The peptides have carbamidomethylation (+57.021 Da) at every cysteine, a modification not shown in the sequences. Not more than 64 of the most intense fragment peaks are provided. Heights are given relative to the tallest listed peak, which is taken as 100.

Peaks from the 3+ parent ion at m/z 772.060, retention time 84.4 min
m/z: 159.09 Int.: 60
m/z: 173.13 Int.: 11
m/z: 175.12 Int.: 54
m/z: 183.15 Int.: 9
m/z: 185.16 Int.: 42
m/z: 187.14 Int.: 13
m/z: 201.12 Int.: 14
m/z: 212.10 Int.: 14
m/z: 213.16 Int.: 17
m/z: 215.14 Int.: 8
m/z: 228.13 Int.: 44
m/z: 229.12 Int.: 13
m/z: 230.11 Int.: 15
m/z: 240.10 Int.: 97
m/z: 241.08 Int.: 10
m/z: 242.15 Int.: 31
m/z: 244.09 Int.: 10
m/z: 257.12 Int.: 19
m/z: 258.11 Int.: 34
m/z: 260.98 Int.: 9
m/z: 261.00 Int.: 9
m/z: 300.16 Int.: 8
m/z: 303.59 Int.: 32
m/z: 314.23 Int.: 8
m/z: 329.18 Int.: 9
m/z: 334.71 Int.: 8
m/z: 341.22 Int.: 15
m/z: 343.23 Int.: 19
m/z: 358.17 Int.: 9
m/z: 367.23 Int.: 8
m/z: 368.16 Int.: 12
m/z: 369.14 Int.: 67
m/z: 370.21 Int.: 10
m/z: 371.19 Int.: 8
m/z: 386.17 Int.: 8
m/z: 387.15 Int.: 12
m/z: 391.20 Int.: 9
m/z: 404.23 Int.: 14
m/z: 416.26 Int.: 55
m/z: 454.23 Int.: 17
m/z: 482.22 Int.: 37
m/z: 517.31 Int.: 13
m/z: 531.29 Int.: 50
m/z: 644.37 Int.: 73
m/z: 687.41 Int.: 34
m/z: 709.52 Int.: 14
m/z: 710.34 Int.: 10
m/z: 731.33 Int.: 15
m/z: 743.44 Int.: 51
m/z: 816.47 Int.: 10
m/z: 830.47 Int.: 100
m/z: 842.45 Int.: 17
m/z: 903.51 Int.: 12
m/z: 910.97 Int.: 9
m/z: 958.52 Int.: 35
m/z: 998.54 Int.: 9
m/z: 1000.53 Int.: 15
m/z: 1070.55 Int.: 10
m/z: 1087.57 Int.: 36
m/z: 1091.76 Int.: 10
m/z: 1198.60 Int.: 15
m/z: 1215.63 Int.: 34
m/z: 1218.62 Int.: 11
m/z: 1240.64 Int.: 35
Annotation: 830.47 [y(7)]; 240.10 [b(2)-H2O]; 644.37 [y(5)]; 369.14 [b(3)-H2O]; 416.26 [y(3)]; 175.12 [y(1)]; 743.44 [y(6)]; 531.29 [y(4)]; 185.16 [internal VL-CO]; 482.22 [b(4)-H2O]; 1087.57 [y(9)]; 958.52 [y(8)]; 258.11 [b(2)]; 1215.63 [y(10)]; 242.15 [internal LQ]; 257.12 [internal QQ]; 213.16 [internal VL]; 230.11 [a(2)]; 1198.60 [y(10)-NH3]; 201.12 [internal LD-CO]; 229.12 [internal LD]; 187.14 [internal TL-CO]; 387.15 [b(3)]; 368.16 [internal QQE-H2O]; 1070.55 [y(9)-NH3]; 244.09 [internal DQ]; 241.08 [b(2)-NH3]; 370.21 [internal LQQ]; 215.14 [internal TL]; 386.17 [internal QQE]; 371.19 [internal QEL]
Best match: EQELQQTLQQEQSVLDQLR with an M+1 precursor
P(correct): 0.85
Next best: none
Molecular formula: C96H161N29O37
Share of listed intensity explained: 65%
From protein: Plectin (PLEC, Q15149)
Taxon: Homo sapiens
Neutral mass: 2313.158 Da (M+1 peak)

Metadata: Species of origin: Homo sapiens. The sample: strain: primary adipose-derived stem cells; medium: StemPro E8 serum- and albumin-free medium; time: 24 h preconditioning; method: nanoUPLC C18 reversed phase, Q Exactive Plus, positive mode, label-free. Proteolysis was carried out with trypsin. MS/MS fragmentation: HCD.